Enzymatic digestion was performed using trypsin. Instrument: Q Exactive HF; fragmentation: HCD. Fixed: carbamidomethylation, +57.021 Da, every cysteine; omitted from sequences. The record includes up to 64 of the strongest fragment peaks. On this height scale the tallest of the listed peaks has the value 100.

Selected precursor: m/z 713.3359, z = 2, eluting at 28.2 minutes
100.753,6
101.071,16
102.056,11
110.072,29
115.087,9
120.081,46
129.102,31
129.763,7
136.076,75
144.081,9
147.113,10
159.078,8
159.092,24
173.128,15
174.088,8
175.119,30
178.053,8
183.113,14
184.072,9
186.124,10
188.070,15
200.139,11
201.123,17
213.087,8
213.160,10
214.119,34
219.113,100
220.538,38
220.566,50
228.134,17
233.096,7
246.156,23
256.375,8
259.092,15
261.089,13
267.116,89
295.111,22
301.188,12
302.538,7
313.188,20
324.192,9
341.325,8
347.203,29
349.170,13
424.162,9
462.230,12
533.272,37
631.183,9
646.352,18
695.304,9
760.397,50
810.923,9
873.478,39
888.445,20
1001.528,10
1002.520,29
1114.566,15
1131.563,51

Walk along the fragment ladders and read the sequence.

The precursor is at m/z 713.3359, its charge is 2+, and its neutral mass is 1424.657 Da.

y ions in order from the C-terminus, measured from water plus a proton (19.018):
y1 175.119: +156.101 = R
y2 246.156: +71.037 = A
y3 347.203: +101.047 = T
y4 462.230: +115.027 = D
y5 533.272: +71.042 = A
y6 646.352: +113.080 = L/I
y7 760.397: +114.045 = N
y8 873.478: +113.081 = L/I
y9 1002.520: +129.042 = E
y10 1131.563: +129.043 = E
Step from the last y ion to MH+: 294.10 = tentatively F + M(+15.99), or M + Y, order unknown

Sequence with mass gaps: [294.10]EELNLADTAR. Each L may be isoleucine.

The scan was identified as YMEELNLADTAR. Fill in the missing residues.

- YM: calculated 294.104, observed 294.10
Total: 1424.661 Da calculated, 1424.657 Da from the precursor.

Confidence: 99%
Interpreted peaks:
- a2, 267.116
- imm(Y), 136.076
- y10, 1131.563
- y7, 760.397
- y8, 873.478
- y5, 533.272
- y1, 175.119
- y3, 347.203
- y9, 1002.520
- y2, 246.156
- b2, 295.111
- y6, 646.352
- int. LN, 228.134
- int. EE, 259.092
- int. ME, 261.089
- y4, 462.230
- imm(E), 102.056
- int. LN-CO, 200.139
- int. ME-CO, 233.096